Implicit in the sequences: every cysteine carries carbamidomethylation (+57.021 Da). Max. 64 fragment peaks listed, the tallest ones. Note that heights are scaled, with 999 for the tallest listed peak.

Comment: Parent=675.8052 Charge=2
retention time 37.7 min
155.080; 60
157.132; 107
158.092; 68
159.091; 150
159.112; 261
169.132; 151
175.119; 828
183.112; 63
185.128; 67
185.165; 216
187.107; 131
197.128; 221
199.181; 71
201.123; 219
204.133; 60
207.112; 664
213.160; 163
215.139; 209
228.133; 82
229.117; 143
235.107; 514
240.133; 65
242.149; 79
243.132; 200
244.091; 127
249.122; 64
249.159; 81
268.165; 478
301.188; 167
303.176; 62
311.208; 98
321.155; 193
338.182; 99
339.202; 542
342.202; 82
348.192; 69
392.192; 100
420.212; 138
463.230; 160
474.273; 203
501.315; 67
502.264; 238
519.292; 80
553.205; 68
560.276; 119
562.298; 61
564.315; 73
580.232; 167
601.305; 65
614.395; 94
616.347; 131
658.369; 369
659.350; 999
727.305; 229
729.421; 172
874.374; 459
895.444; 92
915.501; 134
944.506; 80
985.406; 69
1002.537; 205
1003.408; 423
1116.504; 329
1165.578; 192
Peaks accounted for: 207.112 is a2; 235.107 is b2; 348.192 is b3; 420.212 is y4; 580.232 is y5; 727.305 is y6; 874.374 is y7; 985.406 is y8-H2O; 1003.408 is y8; 1116.504 is y9
Potential peptides:
1) AYLEFFCSGEK 0.99
PTMs: only the fixed ones
Chemical formula: C62H87N13O19S
Monoisotopic mass: 1349.5962 Da
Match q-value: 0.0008
Stretches of unproven order: A1-Y2, S8-K11

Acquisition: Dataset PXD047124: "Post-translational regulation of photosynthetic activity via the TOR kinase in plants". Sample origin: Nicotiana benthamiana. Agroinfiltrated leaves; biotin-labelled proteins enriched on streptavidin beads, or GFP-fusions immunoprecipitated with anti-GFP nanobody beads; on-bead or S-trap trypsin digestion; C18 nanoLC, Q Exactive Plus positive mode, top-10 DDA. Conditions of this sample: material: leaf; treatment: biotin labelling; time: 30 min; extract: streptavidin enrichment of biotinylated proteins. Enzyme used for proteolysis: trypsin. The fragmentation method was HCD.